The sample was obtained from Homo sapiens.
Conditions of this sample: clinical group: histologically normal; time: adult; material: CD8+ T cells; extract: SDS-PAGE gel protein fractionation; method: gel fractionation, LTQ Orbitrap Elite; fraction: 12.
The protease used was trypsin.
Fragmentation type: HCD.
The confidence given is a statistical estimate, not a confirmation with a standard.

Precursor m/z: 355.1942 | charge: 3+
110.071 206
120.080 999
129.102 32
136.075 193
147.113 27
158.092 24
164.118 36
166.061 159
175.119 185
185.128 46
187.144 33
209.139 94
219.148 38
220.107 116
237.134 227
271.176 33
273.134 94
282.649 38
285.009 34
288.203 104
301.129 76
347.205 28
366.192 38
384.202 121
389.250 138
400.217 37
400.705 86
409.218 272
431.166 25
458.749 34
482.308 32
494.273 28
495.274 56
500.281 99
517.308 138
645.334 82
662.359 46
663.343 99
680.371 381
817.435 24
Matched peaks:
175.119 y1 +R
288.203 y2 +L
389.250 y3 +T
517.308 y4 +Q
680.371 y5 +Y
817.435 y6 +H
409.218 y6 2+
458.749 y7 2+ +V
384.202 b3 +FVH
158.092 y1-NH3
271.176 y2-NH3
500.281 y4-NH3
662.359 y5-H2O
663.343 y5-NH3
400.217 y6-H2O 2+
400.705 y6-NH3 2+
366.192 b3-H2O
219.148 a2
209.139 internal VH-CO
237.134 internal VH
273.134 internal HY-CO
301.129 internal HY
110.071 imm H
120.080 imm F
136.075 imm Y
Top candidate: FVHYQTLR, probability 0.99
Calculated monoisotopic mass: 1062.5611 Da
Share of listed intensity explained: 83%
Backbone bonds with an ion: 7 of 7
Taxon: Homo sapiens